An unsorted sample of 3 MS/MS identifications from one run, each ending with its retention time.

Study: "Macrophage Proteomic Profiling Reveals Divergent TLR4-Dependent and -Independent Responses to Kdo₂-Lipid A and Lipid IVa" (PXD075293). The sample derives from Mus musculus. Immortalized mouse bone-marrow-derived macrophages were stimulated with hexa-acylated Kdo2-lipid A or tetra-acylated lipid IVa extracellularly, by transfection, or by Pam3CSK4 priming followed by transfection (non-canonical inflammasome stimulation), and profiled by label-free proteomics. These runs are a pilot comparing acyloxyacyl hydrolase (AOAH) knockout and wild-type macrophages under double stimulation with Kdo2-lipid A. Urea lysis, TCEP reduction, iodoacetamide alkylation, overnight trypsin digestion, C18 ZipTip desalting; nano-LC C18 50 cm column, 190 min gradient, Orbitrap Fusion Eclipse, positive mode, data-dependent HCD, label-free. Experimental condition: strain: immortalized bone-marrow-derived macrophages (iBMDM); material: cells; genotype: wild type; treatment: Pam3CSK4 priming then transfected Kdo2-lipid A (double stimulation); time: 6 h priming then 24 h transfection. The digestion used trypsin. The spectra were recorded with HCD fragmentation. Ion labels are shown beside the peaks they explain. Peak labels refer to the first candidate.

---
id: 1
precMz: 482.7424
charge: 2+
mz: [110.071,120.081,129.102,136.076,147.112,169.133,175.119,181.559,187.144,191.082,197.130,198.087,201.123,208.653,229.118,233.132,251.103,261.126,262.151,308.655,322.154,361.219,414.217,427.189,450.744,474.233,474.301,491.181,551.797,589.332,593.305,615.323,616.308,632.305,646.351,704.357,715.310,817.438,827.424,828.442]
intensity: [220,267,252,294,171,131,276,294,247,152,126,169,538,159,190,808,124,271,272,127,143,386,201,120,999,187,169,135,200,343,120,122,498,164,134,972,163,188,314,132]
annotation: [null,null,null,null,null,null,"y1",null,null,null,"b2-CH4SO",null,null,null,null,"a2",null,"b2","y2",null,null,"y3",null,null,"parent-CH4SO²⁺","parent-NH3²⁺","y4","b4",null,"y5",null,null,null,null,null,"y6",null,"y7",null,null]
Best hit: M[+15.9949]LDDIVSR (prob. 0.99)
Retention time: 59.1 min

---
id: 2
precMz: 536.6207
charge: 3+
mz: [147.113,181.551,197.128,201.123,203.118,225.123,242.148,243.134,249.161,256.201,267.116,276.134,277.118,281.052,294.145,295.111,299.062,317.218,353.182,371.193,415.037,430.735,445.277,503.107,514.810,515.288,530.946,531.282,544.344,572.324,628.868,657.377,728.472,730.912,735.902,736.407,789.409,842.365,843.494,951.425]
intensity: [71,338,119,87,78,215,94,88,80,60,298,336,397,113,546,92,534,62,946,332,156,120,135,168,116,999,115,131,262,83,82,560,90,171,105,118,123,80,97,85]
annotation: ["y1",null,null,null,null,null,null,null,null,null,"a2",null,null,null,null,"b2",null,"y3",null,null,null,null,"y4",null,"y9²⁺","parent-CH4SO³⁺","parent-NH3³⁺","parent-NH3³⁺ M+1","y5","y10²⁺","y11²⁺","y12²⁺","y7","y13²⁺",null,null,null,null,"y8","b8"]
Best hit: M[+15.9949]FGIDK[+57.0215]DAIVQAVK (prob. 0.85)
Retention time: 79.3 min

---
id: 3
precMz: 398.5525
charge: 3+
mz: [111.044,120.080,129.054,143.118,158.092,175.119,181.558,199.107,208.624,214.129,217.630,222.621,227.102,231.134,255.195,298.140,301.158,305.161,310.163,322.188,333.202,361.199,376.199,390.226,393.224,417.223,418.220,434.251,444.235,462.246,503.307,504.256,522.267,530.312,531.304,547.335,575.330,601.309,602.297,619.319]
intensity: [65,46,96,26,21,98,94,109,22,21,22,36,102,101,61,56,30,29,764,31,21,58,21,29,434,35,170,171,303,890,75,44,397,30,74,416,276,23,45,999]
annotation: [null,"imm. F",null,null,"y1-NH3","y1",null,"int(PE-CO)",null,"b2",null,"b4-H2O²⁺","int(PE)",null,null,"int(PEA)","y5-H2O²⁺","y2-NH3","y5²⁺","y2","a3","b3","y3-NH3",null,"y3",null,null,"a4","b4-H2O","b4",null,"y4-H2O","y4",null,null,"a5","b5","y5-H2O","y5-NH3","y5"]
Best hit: RGFTIPEAFR (prob. 0.99)
Retention time: 76.3 min